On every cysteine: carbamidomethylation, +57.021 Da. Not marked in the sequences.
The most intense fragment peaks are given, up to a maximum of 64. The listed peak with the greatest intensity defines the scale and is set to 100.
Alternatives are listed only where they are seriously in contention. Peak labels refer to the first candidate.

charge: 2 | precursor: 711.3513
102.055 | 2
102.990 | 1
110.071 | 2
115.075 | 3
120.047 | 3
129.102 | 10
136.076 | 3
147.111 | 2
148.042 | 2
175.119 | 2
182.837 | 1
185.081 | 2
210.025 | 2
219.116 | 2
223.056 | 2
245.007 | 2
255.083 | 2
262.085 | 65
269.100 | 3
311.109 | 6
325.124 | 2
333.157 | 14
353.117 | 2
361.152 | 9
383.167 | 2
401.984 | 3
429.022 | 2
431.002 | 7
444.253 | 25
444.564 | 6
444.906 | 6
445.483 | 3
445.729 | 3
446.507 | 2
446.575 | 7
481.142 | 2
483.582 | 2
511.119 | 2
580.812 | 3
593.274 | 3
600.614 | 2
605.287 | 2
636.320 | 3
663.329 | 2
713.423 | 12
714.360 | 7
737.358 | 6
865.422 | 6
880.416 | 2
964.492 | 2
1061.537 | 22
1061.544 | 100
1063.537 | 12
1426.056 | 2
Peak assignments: y10 (1061.544), b3 (262.085), a4 (333.157), y1-18 (129.102), b4 (361.152), y8 (865.422), y7 (737.358), y11^2 (580.812), y6 (636.320), y1 (147.111), y9 (964.492), imm(E) (102.055)
Best match: GGM[Oxidation]VPVQTSTETAK
P(correct): 99%
Mods: oxidation on M3
Molecular formula: C58H100N16O23S
Calculated monoisotopic mass: 1420.6868 Da
Matched intensity: 55%
From protein: Proliferation marker protein Ki-67 (Mki67, E9PVX6)
Taxon: Mus musculus
Measured neutral mass: 1420.688 Da
Order not fixed by the main ion series: G1-M3, S9-A13

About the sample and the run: Species in the dataset: Homo sapiens and Mus musculus. Experimental condition: method: HCD, Orbitrap MS/MS peak list (MaxQuant). Proteins were subjected to digestion with trypsin. Processing: isotope clusters collapsed and converted to charge 1; other peaks left as measured.